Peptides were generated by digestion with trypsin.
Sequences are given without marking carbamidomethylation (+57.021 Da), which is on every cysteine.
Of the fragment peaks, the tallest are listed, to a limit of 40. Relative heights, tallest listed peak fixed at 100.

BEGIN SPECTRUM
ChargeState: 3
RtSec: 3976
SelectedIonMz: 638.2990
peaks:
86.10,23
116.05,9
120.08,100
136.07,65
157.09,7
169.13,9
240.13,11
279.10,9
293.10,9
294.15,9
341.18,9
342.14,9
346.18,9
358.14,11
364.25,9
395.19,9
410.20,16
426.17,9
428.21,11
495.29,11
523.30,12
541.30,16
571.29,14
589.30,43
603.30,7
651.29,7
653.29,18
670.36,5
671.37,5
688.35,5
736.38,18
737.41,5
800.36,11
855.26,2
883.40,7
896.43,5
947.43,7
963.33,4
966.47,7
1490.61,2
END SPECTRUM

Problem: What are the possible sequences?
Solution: SPVGSIFYDFFGSNTM(+15.99)K 99%

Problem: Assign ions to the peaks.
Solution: 294.15 y2; 395.19 y3; 653.29 y6; 800.36 y7; 947.43 y8; 341.18 b4; 428.21 b5; 541.30 b6; 688.35 b7; 966.47 b9; 410.20 b5-H2O; 523.30 b6-H2O; 670.36 b7-H2O; 157.09 a2; 279.10 int(YD); 426.17 int(FYD); 86.10 L/I immonium; 120.08 F immonium

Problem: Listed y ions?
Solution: y2, y3, y6, y7 and y8.

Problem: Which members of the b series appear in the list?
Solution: b4, b5, b6, b7 and b9.